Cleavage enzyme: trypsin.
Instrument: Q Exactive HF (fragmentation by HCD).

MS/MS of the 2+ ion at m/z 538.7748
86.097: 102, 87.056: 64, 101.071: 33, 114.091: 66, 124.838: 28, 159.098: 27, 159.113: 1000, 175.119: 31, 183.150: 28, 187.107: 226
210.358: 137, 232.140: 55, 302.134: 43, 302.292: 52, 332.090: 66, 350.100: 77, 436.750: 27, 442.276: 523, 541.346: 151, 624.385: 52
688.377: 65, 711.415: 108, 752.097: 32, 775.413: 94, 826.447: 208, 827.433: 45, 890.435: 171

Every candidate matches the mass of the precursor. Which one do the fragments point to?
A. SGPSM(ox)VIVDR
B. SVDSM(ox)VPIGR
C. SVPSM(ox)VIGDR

Pick B, SVDSM(ox)VPIGR. Matched b and y ion counts: 1 for A, 9 for B and 3 for C.

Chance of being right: 99%
Fragment matches: 159.11: a2, 442.28: y4, 187.11: b2, 890.44: y8, 541.35: y5, 711.42: y7-64, 86.10: immonium L/I, 775.41: y7, 350.10: internal DSM(ox), 332.09: internal DSM(ox)-18, 688.38: y6, 232.14: y2, 624.39: y6-64, 302.13: b3, 175.12: y1